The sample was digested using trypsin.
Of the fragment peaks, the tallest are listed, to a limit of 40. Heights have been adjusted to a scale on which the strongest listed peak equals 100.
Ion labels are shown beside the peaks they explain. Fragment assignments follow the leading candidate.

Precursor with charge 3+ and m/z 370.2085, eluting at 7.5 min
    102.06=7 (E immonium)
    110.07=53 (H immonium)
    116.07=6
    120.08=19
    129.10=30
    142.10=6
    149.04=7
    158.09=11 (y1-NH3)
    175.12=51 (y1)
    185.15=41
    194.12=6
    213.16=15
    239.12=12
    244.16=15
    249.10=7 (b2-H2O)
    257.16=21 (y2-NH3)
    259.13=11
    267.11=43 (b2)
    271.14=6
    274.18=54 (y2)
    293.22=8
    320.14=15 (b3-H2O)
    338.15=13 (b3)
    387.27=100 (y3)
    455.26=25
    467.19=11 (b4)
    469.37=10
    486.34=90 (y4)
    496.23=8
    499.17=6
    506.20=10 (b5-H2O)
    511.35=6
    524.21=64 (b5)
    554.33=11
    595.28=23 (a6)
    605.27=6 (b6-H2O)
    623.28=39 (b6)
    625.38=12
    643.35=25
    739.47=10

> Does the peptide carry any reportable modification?
None.

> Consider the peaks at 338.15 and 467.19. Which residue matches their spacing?
Taking the difference yields 129.04, in agreement with glutamate (E), residue mass 129.04.

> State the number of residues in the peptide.
It contains 10 residues.

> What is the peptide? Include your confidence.
HEAEGVVIVR - 99%

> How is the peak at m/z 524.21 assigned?
m/z 524.21 is assigned as b5, that is, the first 5 residues (HEAEG), charge 1+.

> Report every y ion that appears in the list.
y1, y2, y3 and y4.